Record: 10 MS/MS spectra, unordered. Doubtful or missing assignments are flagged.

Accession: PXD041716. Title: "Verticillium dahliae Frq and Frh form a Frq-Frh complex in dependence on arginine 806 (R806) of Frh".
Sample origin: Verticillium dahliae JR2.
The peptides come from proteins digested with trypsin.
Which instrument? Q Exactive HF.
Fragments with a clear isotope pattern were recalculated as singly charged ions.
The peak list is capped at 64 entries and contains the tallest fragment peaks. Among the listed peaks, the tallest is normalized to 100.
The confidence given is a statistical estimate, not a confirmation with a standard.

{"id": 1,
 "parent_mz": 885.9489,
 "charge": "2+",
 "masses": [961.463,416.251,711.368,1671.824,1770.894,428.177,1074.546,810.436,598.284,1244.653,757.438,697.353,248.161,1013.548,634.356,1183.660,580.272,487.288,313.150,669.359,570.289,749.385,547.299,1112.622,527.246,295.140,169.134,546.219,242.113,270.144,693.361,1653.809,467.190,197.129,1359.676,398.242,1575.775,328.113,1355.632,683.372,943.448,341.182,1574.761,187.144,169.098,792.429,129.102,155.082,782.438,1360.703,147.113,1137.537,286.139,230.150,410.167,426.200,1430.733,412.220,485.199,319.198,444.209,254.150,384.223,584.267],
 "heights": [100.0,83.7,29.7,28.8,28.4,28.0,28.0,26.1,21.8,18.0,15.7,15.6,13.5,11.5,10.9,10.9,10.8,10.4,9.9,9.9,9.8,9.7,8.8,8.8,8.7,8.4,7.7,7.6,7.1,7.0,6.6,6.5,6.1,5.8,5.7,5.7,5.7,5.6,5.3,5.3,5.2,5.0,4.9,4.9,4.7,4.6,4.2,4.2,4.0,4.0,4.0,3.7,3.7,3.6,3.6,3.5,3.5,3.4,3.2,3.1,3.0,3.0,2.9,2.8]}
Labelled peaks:
129.10: y1-H2O
147.11: y1
155.08: internal PG
169.10: internal AP
169.13: a2
197.13: b2
230.15: y2-H2O
242.11: internal PGS
248.16: y2
254.15: b3
270.14: internal PAT
286.14: internal DGL
313.15: internal PGSA
319.20: y3
328.11: internal PDD
341.18: b4
384.22: a5
398.24: y4-H2O
412.22: b5
416.25: y4
428.18: internal PGSAD
485.20: internal PGSADG
487.29: y5
527.25: b6
546.22: internal PDDFA
584.27: b7
634.36: y6
669.36: a8
697.35: b8
749.39: y7
782.44: a9
792.43: b9-H2O
810.44: b9
943.45: y9-H2O
961.46: y9
1074.55: y10
1137.54: b12
1244.65: y12
1359.68: y13
1574.76: y16
1575.78: y16 M+1
1653.81: y17-H2O
1671.82: y17
1770.89: parent
Proposed sequence: VPGSADGLIPDDFAPATK (99%)
Monoisotopic mass: 1769.8836 Da
Taxon: Verticillium dahliae
Observed mass: 1769.883 Da
Residues whose order the peaks leave open: P10-D11

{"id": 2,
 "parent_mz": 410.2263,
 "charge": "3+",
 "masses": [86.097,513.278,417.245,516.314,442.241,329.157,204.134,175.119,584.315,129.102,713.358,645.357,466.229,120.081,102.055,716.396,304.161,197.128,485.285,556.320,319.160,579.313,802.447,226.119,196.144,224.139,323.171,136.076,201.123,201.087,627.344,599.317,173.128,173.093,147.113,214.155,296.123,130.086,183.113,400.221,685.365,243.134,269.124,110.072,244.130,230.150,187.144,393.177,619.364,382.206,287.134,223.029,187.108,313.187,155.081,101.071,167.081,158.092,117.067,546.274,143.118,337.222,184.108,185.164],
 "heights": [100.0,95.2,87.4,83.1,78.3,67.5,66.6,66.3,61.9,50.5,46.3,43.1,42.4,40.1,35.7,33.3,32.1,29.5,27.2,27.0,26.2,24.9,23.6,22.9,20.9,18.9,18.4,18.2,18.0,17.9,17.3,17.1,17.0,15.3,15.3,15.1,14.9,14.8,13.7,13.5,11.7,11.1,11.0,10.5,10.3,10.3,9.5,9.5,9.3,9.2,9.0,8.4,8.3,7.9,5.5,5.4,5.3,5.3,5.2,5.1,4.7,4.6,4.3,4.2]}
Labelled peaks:
86.10: imm. L/I
102.06: imm. E
158.09: y1-NH3
173.09: internal AE-CO
175.12: y1
201.09: internal AE
243.13: internal LE
287.13: y2-NH3
304.16: y2
329.16: b3
400.22: y3-NH3
417.25: y3
442.24: b4
485.29: a5
513.28: b5
516.31: y4
556.32: a6
584.32: b6
627.34: y5-H2O
645.36: y5
685.37: a7
713.36: b7
716.40: y6
Proposed sequence: RGDLAAEVLER (99%)
Monoisotopic mass: 1227.6571 Da
Observed mass: 1227.657 Da
Residues whose order the peaks leave open: R1-D3

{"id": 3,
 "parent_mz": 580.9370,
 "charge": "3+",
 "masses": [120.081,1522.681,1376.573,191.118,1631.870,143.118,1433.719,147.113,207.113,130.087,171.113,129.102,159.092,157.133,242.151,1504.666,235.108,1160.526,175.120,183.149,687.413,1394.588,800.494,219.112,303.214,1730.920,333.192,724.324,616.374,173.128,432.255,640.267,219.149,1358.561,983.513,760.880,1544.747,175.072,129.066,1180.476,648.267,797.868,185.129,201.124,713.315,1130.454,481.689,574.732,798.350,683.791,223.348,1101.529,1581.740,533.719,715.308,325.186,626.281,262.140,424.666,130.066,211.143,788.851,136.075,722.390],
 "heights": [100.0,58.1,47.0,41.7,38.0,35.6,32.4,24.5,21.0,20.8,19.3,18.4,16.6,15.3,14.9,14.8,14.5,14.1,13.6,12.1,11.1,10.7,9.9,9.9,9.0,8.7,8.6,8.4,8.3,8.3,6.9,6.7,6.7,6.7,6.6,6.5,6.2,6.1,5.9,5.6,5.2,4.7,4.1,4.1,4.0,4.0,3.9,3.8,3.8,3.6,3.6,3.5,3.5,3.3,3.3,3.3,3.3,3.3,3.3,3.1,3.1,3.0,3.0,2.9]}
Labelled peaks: none
Proposed sequence: unassigned
Observed mass: 1739.789 Da

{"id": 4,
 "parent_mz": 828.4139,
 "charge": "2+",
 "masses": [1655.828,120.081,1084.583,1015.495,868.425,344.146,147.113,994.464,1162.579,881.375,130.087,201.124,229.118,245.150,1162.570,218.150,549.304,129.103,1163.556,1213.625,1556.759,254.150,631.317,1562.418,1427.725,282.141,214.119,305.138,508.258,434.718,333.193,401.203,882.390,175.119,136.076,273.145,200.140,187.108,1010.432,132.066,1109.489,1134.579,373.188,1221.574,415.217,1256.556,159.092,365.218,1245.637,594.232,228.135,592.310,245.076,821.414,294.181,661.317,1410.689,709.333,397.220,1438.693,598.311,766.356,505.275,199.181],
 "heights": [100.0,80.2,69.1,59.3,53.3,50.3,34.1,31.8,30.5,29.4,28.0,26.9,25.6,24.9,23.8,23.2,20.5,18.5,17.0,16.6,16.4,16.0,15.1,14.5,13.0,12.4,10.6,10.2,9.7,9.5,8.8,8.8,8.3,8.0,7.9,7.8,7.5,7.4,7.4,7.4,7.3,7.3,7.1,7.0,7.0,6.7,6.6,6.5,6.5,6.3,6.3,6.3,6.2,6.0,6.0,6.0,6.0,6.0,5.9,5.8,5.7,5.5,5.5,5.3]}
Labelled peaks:
120.08: imm. F
129.10: y1-H2O
130.09: y1-NH3
147.11: y1
159.09: imm. W
200.14: y2-H2O
201.12: a2
218.15: y2
229.12: b2
344.15: b3
365.22: y3
594.23: b5
598.31: y10-H2O++
1213.63: y10
1410.69: y12-NH3
1427.73: y12
1438.69: b12
1556.76: y13
1655.83: parent
Proposed sequence: VEDVEPIWTSLFAK plus a sodium ion in place of a proton (+21.982 Da), site not determined (90%)
Taxon: Verticillium dahliae
Observed mass: 1654.813 Da

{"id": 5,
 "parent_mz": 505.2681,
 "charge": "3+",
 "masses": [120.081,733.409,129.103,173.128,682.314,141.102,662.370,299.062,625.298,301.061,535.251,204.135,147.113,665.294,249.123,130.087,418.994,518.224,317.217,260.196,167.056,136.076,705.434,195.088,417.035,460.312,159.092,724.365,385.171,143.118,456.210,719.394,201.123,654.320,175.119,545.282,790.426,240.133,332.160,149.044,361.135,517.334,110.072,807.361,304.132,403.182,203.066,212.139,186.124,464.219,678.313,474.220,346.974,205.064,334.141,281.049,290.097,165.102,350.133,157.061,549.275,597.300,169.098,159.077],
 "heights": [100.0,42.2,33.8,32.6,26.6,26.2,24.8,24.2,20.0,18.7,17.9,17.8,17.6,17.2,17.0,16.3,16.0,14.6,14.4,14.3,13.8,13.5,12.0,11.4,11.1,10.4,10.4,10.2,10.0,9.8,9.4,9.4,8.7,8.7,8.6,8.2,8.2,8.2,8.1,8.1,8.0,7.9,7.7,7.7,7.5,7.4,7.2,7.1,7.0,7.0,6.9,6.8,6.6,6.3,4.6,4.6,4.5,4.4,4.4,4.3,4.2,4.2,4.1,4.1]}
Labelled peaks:
120.08: imm. F
129.10: y1-H2O
130.09: y1-NH3
136.08: imm. Y
147.11: y1
186.12: b1
260.20: y2
290.10: internal SDS
332.16: b2-NH3
334.14: internal DAF
350.13: internal YDA
361.14: internal ASDS
403.18: internal SDSL
460.31: y4
464.22: b3
518.22: b4-NH3
535.25: b4
662.37: y6
665.29: b5-NH3
682.31: b5
733.41: y7
Proposed sequence: (cam)-KYDAFVASDSLIK (75%)
Observed mass: 1512.782 Da

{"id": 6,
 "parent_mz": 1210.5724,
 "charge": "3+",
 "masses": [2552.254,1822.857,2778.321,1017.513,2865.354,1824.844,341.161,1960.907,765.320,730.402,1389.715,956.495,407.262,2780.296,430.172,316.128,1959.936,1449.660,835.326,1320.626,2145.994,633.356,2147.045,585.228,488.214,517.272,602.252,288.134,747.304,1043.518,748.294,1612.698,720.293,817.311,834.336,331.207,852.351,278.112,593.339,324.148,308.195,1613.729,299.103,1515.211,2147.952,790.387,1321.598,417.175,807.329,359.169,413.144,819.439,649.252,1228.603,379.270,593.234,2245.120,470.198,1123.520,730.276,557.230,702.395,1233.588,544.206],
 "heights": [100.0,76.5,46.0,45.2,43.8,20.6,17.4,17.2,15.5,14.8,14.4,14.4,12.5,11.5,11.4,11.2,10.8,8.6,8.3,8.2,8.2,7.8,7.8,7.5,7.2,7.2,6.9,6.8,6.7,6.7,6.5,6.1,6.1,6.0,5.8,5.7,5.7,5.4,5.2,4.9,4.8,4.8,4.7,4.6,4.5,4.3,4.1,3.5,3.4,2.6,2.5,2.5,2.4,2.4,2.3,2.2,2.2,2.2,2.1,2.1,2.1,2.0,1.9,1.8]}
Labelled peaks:
278.11: internal NY
288.13: internal TW
308.20: internal PPL
316.13: internal WE
331.21: y3
341.16: b3-H2O
359.17: b3
407.26: internal PPLV
417.18: internal TWE
430.17: internal WEN
470.20: b4-H2O
488.21: b4
517.27: y5
585.23: b5-NH3
593.23: internal WENY
593.34: internal PPLVW
602.25: b5
633.36: internal PEPPLV
730.40: internal PPLVWH
747.30: b6-H2O
748.29: b6-NH3
765.32: b6
790.39: y7
834.34: b7-H2O
835.33: b7-NH3
852.35: b7
1017.51: y10
1233.59: y12
1320.63: y13
1449.66: y14
1612.70: y15
1822.86: y17
1959.94: y18
2145.99: y19
2552.25: y23
2778.32: y25
2865.35: y26
Proposed sequence: ATWENYSPEPPLVWHPIYESTDGGLSWGEVGR (99%)
Monoisotopic mass: 3628.6899 Da
Observed mass: 3628.695 Da
Residues whose order the peaks leave open: A1-W3, P8-E9, P10-V13, P16-I17, T21-D22, G23-L25, S26-W27, G28-E29, V30-R32

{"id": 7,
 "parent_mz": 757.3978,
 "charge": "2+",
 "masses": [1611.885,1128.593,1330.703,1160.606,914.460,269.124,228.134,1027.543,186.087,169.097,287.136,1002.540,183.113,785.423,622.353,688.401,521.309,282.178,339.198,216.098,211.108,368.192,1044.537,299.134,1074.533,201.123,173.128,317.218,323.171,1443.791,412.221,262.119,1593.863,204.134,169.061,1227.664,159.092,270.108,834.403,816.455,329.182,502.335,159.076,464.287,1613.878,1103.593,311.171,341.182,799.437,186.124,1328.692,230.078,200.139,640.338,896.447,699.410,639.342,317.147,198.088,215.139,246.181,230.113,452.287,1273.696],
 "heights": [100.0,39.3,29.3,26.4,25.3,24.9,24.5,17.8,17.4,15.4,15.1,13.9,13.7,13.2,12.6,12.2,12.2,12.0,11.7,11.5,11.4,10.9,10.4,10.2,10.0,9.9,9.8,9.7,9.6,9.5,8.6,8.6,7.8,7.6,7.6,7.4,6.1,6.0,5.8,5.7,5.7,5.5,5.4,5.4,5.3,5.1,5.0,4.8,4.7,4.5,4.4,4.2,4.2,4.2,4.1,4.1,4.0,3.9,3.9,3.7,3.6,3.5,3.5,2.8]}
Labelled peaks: none
Proposed sequence: unknown
Observed mass: 1512.781 Da

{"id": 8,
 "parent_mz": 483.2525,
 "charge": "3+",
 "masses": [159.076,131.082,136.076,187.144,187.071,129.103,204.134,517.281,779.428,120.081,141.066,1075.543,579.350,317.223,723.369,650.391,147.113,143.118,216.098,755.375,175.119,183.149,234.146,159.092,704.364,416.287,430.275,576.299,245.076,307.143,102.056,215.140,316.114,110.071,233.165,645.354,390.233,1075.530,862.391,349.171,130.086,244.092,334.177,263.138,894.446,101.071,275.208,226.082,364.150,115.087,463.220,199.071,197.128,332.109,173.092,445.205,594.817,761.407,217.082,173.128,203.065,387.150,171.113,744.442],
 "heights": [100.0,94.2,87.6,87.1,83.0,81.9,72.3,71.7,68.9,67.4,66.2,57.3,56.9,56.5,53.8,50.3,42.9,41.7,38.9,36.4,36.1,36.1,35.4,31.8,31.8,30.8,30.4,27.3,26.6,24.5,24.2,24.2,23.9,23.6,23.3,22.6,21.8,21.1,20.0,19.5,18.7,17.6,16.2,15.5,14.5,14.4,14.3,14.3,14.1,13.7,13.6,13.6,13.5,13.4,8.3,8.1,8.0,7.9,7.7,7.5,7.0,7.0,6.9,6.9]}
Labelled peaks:
102.06: imm. E
129.10: y1-H2O
130.09: y1-NH3
131.08: a2
141.07: b2-H2O
147.11: y1
159.08: b2
307.14: y2
332.11: internal SDE
517.28: y4
594.82: y10++
744.44: y6
1075.54: y9
Proposed sequence: SATLSDEVKPIC(cam)K (99%)
Monoisotopic mass: 1446.7388 Da
Observed mass: 1446.736 Da
Residues whose order the peaks leave open: S1-A2, S5-E7, V8-K9, P10-I11

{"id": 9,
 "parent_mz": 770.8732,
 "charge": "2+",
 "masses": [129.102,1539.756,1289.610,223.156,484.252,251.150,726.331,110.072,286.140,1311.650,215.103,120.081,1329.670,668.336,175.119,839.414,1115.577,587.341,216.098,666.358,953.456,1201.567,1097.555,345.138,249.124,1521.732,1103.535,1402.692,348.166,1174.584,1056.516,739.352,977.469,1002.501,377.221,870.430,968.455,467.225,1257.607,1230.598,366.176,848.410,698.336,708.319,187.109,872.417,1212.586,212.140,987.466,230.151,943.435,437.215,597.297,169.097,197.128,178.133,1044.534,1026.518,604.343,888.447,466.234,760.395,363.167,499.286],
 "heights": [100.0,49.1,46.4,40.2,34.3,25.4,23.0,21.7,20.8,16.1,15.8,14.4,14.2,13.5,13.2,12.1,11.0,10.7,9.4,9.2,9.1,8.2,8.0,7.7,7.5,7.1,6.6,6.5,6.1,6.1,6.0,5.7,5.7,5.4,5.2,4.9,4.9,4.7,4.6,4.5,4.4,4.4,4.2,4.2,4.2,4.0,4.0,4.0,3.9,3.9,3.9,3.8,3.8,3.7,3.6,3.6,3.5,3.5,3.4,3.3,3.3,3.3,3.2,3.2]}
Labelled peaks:
110.07: imm. H
175.12: y1
223.16: a2
251.15: b2
348.17: b3-H2O
366.18: b3
437.22: b4
466.23: y4-H2O
467.23: y4-NH3
484.25: y4
760.40: y6
888.45: y7
943.44: b8
1002.50: y8
1056.52: b9
1103.54: y9
1174.58: y10
1289.61: y11
1402.69: y12
1539.76: parent
Proposed sequence: HIDATNQYLPPDR with an M+1 precursor (90%)
Monoisotopic mass: 1538.7478 Da
Observed mass: 1539.732 Da (M+1 peak)
Residues whose order the peaks leave open: P10-D12

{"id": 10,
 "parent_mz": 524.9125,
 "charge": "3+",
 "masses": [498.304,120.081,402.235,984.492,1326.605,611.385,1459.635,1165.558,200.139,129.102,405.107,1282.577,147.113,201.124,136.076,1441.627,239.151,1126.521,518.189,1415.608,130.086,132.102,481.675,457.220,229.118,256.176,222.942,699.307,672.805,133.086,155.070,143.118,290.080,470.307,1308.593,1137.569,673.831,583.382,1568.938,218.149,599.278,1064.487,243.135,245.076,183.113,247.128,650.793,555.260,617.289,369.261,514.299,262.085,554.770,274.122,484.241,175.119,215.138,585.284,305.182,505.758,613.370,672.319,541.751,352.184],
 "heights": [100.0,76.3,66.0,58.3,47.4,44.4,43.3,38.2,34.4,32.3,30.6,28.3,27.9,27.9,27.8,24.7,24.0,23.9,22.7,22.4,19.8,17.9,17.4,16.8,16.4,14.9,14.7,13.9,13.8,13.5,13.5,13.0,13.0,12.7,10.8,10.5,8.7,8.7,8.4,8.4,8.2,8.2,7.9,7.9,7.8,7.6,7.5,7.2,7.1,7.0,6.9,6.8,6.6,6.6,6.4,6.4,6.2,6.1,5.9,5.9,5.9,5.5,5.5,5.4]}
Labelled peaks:
120.08: b2-NH3++
132.10: y1
229.12: y2-H2O
239.15: b2-NH3
247.13: y2
256.18: b2
369.26: b3
470.31: a4
498.30: b4
555.26: b10-NH3++
599.28: b11++
611.39: b5
1126.52: b10
1308.59: b12-H2O
1326.61: b12
1441.63: b13
Proposed sequence: VRLELFGTGDAEDL plus a calcium ion in place of two protons (+37.947 Da), site not determined (90%)
Observed mass: 1571.716 Da